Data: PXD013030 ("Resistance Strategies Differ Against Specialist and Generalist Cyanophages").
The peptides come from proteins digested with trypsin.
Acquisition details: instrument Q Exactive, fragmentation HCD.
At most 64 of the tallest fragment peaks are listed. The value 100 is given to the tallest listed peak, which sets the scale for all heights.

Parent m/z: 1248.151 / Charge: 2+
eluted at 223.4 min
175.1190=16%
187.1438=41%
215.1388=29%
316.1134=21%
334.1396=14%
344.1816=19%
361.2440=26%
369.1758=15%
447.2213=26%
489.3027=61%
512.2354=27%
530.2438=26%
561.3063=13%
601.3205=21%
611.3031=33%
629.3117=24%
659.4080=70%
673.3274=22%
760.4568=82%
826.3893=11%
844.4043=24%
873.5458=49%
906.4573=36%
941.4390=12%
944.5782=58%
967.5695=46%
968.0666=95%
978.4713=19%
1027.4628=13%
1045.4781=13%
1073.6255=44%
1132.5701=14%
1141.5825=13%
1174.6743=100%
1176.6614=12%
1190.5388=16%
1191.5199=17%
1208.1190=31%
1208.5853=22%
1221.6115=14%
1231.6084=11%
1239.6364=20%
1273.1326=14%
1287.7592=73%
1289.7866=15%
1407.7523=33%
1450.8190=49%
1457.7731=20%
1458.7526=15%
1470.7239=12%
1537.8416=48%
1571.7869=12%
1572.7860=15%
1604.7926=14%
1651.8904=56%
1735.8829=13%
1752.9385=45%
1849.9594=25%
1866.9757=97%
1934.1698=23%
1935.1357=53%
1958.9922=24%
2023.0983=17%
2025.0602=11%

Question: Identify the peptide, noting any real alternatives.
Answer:
#1 TIEEGVNTNSYLTEALTGIQTIK (confidence 0.99)

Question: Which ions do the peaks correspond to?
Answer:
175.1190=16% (?)
187.1438=41% (a2)
215.1388=29% (b2)
316.1134=21% (int(EEG))
334.1396=14% (?)
344.1816=19% (b3)
361.2440=26% (y3)
369.1758=15% (?)
447.2213=26% (?)
489.3027=61% (y4)
512.2354=27% (b5-H2O)
530.2438=26% (b5)
561.3063=13% (?)
601.3205=21% (a6)
611.3031=33% (b6-H2O)
629.3117=24% (b6)
659.4080=70% (y6)
673.3274=22% (?)
760.4568=82% (y7)
826.3893=11% (b8-H2O)
844.4043=24% (b8)
873.5458=49% (y8)
906.4573=36% (?)
941.4390=12% (?)
944.5782=58% (y9)
967.5695=46% (?)
968.0666=95% (?)
978.4713=19% (?)
1027.4628=13% (b10-H2O)
1045.4781=13% (b10)
1073.6255=44% (y10)
1132.5701=14% (y21-NH3++)
1141.5825=13% (?)
1174.6743=100% (y11)
1176.6614=12% (?)
1190.5388=16% (b11-H2O)
1191.5199=17% (b11-NH3)
1208.1190=31% (?)
1208.5853=22% (?)
1221.6115=14% (?)
1231.6084=11% (?)
1239.6364=20% (parent-NH3++)
1273.1326=14% (?)
1287.7592=73% (y12)
1289.7866=15% (?)
1407.7523=33% (?)
1450.8190=49% (y13)
1457.7731=20% (?)
1458.7526=15% (?)
1470.7239=12% (?)
1537.8416=48% (y14)
1571.7869=12% (?)
1572.7860=15% (?)
1604.7926=14% (?)
1651.8904=56% (y15)
1735.8829=13% (?)
1752.9385=45% (y16)
1849.9594=25% (y17-NH3)
1866.9757=97% (y17)
1934.1698=23% (?)
1935.1357=53% (?)
1958.9922=24% (?)
2023.0983=17% (?)
2025.0602=11% (?)

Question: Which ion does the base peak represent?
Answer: The peak at m/z 1174.6743 comes from y11, that is, the last 11 residues (TEALTGIQTIK), charge 1+.

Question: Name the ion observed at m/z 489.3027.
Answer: Peak m/z 489.3027 -> y4: the last 4 residues (QTIK), charge 1+.

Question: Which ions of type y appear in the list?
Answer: y3, y4, y6, y7, y8, y9, y10, y11, y12, y13, y14, y15, y16 and y17.

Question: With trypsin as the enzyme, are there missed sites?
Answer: Zero.